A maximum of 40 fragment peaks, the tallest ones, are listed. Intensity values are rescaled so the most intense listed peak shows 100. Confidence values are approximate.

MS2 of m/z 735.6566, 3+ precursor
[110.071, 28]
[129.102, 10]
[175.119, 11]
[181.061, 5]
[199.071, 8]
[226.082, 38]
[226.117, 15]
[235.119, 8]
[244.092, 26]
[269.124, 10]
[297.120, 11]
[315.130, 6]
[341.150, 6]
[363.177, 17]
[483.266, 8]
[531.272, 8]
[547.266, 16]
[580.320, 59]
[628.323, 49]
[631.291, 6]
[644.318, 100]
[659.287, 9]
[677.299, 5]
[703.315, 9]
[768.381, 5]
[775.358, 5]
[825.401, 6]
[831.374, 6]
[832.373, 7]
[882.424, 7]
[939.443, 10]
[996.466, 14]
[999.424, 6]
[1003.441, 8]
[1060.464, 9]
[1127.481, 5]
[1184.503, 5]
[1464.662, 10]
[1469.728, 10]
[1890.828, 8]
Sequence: ENAPQHPENQGGGGGMPPM[Oxidation]QR, likely, 80% or ENAPQHPENQGGGGGM[Oxidation]PPMQR, long shot, 15%
From protein: Far upstream element-binding protein 3 isoform X1 (LOC118277075, A0A9R0ERN0)
Residues: 174-194
Protein's organism: Spodoptera frugiperda
Neutral mass: 2203.948 Da
Annotation (best match):
175.119 → y1
547.266 → y4
644.318 → y5
775.358 → y6
832.373 → y7
1003.441 → y10
1060.464 → y11
1890.828 → y18
244.092 → b2
315.130 → b3
677.299 → b6
483.266 → y4-CH4SO
580.320 → y5-CH4SO
768.381 → y7-CH4SO
825.401 → y8-CH4SO
882.424 → y9-CH4SO
939.443 → y10-CH4SO
996.466 → y11-CH4SO
1464.662 → y15-CH4SO
226.082 → b2-H2O
297.120 → b3-H2O
659.287 → b6-H2O
999.424 → b9-H2O
1127.481 → b10-H2O
1184.503 → b11-H2O
226.117 → int(PQ)
235.119 → int(HP)
363.177 → int(PQH)
703.315 → int(PQHPEN)
110.071 → imm(H)

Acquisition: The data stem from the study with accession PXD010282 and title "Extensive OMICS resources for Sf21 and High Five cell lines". The study's record names Spodoptera frugiperda and Trichoplusia ni. The sample: strain: Sf21; material: cells; extract: tryptic peptides, high pH reversed-phase prefractionated; method: MaxQuant Andromeda peak list, HCD FTMS. For digestion, trypsin was used. The peak lists were processed by MaxQuant, which moves fragments of known charge to their 1+ m/z.